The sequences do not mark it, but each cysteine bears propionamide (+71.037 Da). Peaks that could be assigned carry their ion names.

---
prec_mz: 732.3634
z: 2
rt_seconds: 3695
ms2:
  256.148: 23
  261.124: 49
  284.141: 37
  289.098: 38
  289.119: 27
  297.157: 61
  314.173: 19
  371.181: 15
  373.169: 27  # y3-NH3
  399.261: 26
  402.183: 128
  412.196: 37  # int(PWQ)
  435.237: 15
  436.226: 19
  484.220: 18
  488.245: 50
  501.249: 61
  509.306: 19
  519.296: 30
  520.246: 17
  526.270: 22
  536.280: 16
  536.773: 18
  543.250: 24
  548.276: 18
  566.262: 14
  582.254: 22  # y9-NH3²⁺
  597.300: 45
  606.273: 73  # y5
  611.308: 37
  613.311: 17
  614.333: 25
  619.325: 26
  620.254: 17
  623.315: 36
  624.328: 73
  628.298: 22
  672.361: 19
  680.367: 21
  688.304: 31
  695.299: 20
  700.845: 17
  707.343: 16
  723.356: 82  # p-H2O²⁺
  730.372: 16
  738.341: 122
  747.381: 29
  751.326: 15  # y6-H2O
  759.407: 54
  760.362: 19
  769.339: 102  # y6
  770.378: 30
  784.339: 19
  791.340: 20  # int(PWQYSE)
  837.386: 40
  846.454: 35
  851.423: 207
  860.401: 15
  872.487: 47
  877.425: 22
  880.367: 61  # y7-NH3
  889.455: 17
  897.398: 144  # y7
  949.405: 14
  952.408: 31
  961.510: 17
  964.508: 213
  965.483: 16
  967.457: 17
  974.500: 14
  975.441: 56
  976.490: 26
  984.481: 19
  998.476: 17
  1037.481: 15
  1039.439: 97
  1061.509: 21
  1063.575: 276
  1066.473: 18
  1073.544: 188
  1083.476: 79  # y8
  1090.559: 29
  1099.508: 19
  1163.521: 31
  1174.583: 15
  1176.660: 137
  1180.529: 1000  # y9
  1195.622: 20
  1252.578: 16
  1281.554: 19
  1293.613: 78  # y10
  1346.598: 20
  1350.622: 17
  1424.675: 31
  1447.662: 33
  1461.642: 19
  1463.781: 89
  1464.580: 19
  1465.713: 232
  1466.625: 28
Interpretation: LGIPWQYSENEK (99%)
Modifications: none
Intensity explained: 32%
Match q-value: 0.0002
Organism: Homo sapiens

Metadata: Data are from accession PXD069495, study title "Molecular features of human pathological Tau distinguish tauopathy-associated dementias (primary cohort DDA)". In terms of species, the sample is from Homo sapiens. Experimental condition: material: cerebral cortex; clinical group: Alzheimer disease; extract: sarkosyl-insoluble fraction. Proteins were proteolysed with trypsin. Acquired on timsTOF Pro.